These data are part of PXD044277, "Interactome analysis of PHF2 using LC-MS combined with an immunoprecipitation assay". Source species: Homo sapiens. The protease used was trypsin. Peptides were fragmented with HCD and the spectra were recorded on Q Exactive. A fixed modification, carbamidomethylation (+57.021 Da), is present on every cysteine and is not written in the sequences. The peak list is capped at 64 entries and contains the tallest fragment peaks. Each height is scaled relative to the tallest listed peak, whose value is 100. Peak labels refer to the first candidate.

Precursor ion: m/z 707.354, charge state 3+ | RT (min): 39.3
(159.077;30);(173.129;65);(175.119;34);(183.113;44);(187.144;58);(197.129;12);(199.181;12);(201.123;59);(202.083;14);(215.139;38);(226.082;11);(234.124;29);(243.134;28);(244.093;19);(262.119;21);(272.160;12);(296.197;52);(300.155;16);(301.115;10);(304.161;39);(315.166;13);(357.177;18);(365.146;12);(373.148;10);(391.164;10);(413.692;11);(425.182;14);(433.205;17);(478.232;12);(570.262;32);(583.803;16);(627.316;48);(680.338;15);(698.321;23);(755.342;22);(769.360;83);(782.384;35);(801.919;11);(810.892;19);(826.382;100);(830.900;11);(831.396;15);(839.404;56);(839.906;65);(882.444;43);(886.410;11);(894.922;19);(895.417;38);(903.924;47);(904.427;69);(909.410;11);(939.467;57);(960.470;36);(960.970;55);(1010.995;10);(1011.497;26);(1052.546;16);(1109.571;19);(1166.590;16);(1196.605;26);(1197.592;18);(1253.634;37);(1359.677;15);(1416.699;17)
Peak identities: none
ID: no reliable match
Observed mass: 2119.040 Da